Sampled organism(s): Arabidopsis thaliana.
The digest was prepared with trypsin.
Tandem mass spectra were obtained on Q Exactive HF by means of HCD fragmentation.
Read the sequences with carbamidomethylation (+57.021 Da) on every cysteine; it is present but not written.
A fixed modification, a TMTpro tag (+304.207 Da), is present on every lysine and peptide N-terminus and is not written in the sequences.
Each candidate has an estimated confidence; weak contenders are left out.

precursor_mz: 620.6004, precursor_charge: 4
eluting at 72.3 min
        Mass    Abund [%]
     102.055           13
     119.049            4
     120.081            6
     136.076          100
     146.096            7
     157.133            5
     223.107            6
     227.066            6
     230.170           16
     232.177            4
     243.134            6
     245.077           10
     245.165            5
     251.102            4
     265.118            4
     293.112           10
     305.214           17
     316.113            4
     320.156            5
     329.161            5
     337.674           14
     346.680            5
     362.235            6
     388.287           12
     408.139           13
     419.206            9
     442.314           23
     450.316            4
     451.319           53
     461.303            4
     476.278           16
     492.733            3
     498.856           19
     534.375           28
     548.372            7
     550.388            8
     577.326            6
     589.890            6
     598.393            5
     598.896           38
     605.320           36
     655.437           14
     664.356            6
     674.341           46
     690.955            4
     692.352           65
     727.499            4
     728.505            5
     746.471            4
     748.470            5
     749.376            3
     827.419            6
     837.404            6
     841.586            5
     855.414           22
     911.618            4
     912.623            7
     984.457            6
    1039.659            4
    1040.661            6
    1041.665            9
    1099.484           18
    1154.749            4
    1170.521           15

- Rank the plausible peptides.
  - GNESYEDAIEALKK: near certain

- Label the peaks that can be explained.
  451.319 [y1 +K]; 442.314 [y2^2 +K]; 498.856 [y3^2 +L]; 534.375 [y4^2 +A]; 598.896 [y5^2 +E]; 655.437 [y6^2 +I]; 690.955 [y7^2 +A]; 748.470 [y8^2 +D]; 362.235 [b1 +G]; 476.278 [b2 +N]; 605.320 [b3 +E]; 692.352 [b4 +S]; 855.414 [b5 +Y]; 984.457 [b6 +E]; 1099.484 [b7 +D]; 1170.521 [b8 +A]; 589.890 [y5-18^2]; 674.341 [b4-18]; 837.404 [b5-18]; 577.326 [a3]; 664.356 [a4]; 827.419 [a5]; 223.107 [internal-SY-28]; 227.066 [internal-ED-18]; 243.134 [internal-IE]; 245.077 [internal-ED]; 251.102 [internal-SY]; 265.118 [internal-YE-28]; 293.112 [internal-YE]; 316.113 [internal-EDA]; 408.139 [internal-YED]; 746.471 [internal-EALK]; 102.055 [imm. E]; 136.076 [imm. Y]; 305.214 [cleaved tag]

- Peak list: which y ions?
  y1, y2, y3, y4, y5, y6, y7 and y8.

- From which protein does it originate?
  Beta carbonic anhydrase 2, chloroplastic (BCA2, P42737), residues 74 to 87; the same sequence is also encoded elsewhere (other genes: 4).